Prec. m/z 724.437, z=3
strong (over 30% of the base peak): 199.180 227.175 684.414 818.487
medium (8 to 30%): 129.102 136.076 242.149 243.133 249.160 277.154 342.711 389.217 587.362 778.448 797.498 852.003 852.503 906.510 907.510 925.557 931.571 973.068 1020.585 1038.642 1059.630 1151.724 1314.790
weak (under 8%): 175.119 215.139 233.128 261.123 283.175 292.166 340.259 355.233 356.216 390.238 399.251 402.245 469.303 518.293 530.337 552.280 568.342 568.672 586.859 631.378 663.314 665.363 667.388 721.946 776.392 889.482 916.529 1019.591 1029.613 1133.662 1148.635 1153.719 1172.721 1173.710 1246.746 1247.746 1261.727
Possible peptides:
#1 ILLEPYKYLLQLPGKQVR (confidence 0.99)
Explained intensity: 78%; Backbone bonds with an ion: 15 of 17; Species: Homo sapiens; Precursor neutral mass: 2170.289 Da; Residues whose order the peaks leave open: P5-Y6, Q16-V17
What each peak is: 136.076 -> imm Y; 175.119 -> y1; 199.180 -> a2; 215.139 -> int. LE-CO; 227.175 -> b2; 233.128 -> int. PY-CO; 242.149 -> int. LQ; 243.133 -> int. LE; 249.160 -> int. YL-CO; 261.123 -> int. PY; 277.154 -> int. YL; 283.175 -> int. PGK; 292.166 -> int. YK; 340.259 -> b3; 342.711 -> y6²⁺; 355.233 -> int. LLQ; 356.216 -> int. LLE; 389.217 -> int. PYK; 390.238 -> int. YLL; 399.251 -> y7²⁺; 402.245 -> y3; 469.303 -> b4; 530.337 -> y4; 552.280 -> int. PYKY; 587.362 -> y5; 665.363 -> int. PYKYL; 667.388 -> y6-NH3; 684.414 -> y6; 721.946 -> y12²⁺; 778.448 -> int. PYKYLL; 797.498 -> y7; 852.003 -> y14²⁺; 852.503 -> y14²⁺ isotope; 916.529 -> y15²⁺; 925.557 -> y8; 973.068 -> y16²⁺; 1020.585 -> b8; 1029.613 -> y17²⁺; 1038.642 -> y9; 1133.662 -> b9; 1151.724 -> y10; 1246.746 -> b10; 1247.746 -> b10 isotope; 1314.790 -> y11

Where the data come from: Species sampled: Homo sapiens. The proteins were cleaved with trypsin. Fragment ions were generated by HCD.